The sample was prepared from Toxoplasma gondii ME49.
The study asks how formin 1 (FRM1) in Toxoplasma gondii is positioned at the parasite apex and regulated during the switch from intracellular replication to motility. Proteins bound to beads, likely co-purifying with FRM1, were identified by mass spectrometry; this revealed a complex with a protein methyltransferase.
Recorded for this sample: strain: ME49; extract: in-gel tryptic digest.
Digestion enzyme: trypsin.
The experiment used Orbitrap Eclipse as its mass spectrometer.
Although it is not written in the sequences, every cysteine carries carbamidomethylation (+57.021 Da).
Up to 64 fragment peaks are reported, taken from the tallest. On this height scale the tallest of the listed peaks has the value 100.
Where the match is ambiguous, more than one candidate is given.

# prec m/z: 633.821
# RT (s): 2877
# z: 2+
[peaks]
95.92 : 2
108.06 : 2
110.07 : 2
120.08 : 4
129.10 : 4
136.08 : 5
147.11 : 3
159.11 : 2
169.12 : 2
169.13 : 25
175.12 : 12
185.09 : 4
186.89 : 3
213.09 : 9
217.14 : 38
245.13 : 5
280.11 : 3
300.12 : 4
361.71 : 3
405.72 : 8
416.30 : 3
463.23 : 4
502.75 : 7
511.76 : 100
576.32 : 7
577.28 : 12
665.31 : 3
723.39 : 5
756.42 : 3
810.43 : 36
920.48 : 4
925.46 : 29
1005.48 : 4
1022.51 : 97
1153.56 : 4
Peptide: IMPDSFCLKR
Probability correct: 0.99
Elemental formula: C55H91N15O15S2
Theoretical neutral mass: 1265.6260 Da
Matched intensity: 86%
Cleavages seen: 8 of 9
Observed mass: 1265.627 Da
Order taken from the database: L8-K9
Peak labels:
m/z 175.12: y1
m/z 416.30: y3
m/z 576.32: y4
m/z 723.39: y5
m/z 810.43: y6
m/z 405.72: y6++
m/z 925.46: y7
m/z 463.23: y7++
m/z 1022.51: y8
m/z 511.76: y8++
m/z 1153.56: y9
m/z 577.28: y9++
m/z 245.13: b2
m/z 1005.48: y8-NH3
m/z 502.75: y8-H2O++
m/z 217.14: a2
m/z 185.09: internal PD-CO
m/z 213.09: internal PD
m/z 300.12: internal PDS
m/z 120.08: immonium F